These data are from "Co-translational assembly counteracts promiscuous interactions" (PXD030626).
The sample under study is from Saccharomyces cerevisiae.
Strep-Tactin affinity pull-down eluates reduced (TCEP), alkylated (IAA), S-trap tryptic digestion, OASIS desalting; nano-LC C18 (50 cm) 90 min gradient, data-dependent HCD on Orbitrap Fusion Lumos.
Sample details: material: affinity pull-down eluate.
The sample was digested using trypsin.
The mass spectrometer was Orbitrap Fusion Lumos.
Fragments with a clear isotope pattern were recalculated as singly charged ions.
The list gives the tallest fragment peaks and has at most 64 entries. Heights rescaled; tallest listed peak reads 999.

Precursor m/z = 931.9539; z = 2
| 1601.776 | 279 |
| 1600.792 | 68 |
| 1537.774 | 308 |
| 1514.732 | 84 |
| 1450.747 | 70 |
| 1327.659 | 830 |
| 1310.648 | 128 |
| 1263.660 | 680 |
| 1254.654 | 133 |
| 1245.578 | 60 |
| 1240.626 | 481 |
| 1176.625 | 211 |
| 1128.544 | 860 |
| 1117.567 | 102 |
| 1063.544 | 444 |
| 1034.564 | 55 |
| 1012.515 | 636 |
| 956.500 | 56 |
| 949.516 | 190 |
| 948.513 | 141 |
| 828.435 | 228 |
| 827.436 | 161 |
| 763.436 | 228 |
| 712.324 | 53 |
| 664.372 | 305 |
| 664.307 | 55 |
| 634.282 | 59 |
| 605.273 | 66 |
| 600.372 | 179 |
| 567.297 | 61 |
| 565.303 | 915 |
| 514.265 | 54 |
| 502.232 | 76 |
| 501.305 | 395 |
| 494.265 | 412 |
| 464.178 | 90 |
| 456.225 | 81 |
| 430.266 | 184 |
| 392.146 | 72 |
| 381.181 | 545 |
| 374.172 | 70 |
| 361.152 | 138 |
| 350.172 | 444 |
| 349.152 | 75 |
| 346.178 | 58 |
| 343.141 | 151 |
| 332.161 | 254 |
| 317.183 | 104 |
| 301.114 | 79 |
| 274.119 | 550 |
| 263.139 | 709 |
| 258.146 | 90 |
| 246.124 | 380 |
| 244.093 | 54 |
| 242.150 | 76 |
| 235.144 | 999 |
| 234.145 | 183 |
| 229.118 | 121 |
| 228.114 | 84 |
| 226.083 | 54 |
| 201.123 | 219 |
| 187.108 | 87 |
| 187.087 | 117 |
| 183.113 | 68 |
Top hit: YVSWSLDGQYVALM[+15.9949]SK
How sure: 99%
Competing matches: none close
Mass error: +0.6 ppm; Matched intensity: 76%; Bond coverage: 11 of 15; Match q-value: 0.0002; Protein match: Coatomer subunit alpha (COP1, P53622); Location: 497-512; Taxon: Saccharomyces cerevisiae; Precursor neutral mass: 1861.893 Da
Ions assigned: 183.113 internal SL-H2O | 187.108 internal VS | 201.123 internal SL | 229.118 internal LD | 234.145 y2 | 235.144 a2 | 246.124 internal SW-CO | 263.139 b2 | 274.119 internal SW | 301.114 internal DGQ | 317.183 y3-CH4SO | 332.161 b3-H2O | 343.141 internal SWS-H2O | 349.152 internal GQY | 350.172 b3 | 361.152 internal SWS | 381.181 y3 | 430.266 y4-CH4SO | 464.178 internal DGQY | 494.265 y4 | 501.305 y5-CH4SO | 502.232 internal WSLD | 565.303 y5 | 600.372 y6-CH4SO | 605.273 b5-H2O | 664.372 y6 | 763.436 y7-CH4SO | 827.436 y7 | 948.513 y9-CH4SO | 1012.515 y9 | 1063.544 y10-CH4SO | 1176.625 y11-CH4SO | 1240.626 y11 | 1263.660 y12-CH4SO | 1327.659 y12